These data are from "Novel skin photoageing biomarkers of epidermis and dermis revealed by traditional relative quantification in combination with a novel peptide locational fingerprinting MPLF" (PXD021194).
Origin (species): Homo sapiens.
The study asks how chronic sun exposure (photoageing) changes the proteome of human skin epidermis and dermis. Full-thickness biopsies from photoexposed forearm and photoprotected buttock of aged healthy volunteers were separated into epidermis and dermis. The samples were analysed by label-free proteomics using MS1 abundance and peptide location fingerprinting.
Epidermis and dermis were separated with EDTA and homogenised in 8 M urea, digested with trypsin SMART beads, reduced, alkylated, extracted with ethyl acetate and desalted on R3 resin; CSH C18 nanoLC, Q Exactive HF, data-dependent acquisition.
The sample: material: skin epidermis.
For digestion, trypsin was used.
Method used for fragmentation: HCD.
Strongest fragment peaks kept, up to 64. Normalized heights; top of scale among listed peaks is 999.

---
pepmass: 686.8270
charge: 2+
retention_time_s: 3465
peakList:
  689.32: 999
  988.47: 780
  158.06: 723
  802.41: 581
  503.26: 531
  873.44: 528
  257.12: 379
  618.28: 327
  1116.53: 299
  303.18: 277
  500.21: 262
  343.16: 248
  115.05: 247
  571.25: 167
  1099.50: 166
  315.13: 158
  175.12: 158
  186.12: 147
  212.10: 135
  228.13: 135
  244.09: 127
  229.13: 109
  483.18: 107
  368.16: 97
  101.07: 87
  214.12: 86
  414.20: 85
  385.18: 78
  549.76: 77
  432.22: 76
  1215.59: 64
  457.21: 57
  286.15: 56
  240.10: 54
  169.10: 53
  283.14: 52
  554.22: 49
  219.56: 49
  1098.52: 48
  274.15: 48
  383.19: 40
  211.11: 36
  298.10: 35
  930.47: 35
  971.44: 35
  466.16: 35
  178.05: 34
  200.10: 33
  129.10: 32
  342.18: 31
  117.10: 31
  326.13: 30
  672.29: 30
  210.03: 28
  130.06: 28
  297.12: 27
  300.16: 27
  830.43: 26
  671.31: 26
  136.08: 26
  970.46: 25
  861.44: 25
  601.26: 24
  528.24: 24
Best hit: (carb)-NVQDAIADAEQR, more likely than not
Neutral mass: 1371.639 Da
Fragment assignments:
101.07 Q immonium
130.06 a1
158.06 b1
175.12 y1
228.13 VQ internal
229.13 a2
240.10 b2-NH3
244.09 QD internal
257.12 b2
286.15 y2-NH3
300.16 DAI internal
303.18 y2
315.13 QDA internal
343.16 VQD internal
368.16 b3-NH3
385.18 b3
414.20 VQDA internal
432.22 y3
483.18 b4-NH3
500.21 b4
503.26 y4
549.76 y10-H2O 2+
554.22 b5-NH3
571.25 b5
601.26 y5-NH3
618.28 y5
671.31 y6-H2O
672.29 y6-NH3
689.32 y6
802.41 y7
873.44 y8
970.46 y9-H2O
971.44 y9-NH3
988.47 y9
1098.52 y10-H2O
1099.50 y10-NH3
1116.53 y10
1215.59 y11